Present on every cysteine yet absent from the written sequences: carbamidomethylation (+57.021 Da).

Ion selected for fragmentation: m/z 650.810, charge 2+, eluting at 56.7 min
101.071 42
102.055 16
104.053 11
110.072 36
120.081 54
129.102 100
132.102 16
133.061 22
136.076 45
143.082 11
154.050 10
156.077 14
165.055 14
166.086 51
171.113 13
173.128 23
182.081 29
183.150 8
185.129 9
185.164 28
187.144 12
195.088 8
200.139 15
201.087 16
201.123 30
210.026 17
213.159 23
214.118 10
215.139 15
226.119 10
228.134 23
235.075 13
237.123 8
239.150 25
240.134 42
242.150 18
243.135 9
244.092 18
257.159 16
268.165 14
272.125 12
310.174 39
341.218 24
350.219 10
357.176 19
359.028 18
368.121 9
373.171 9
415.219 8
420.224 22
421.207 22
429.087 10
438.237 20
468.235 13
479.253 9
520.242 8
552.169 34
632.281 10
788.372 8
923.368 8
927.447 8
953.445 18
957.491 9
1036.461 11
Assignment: ISM[Oxidation]SDSDKVGVF
Estimated confidence: good, 90%
Modifications: oxidation on M3 | Elemental formula: C55H89N13O21S | Explained intensity: 17% | Bond coverage: 4 of 11 | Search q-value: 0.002 | Residues whose order the peaks leave open: I1-S2, S4-G10
Identified fragments: imm(F) (120.081) | y1 (166.086) | b2 (201.123) | a2 (173.128) | y9 (953.445) | y9-H2O++ (468.235) | b10 (1036.461) | imm(M) (104.053)

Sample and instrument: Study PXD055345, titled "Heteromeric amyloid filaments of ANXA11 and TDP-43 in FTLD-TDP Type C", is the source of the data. Sample organism: Homo sapiens. Recorded for this sample: material: prefrontal cortex, sarkosyl-insoluble filament extract; clinical group: FTLD-TDP type C; extract: sarkosyl-insoluble, chymotrypsin digest; fraction: 1. The protein sample was treated with chymotrypsin for digestion. Fragmentation was carried out by HCD, with Q Exactive Plus as the instrument.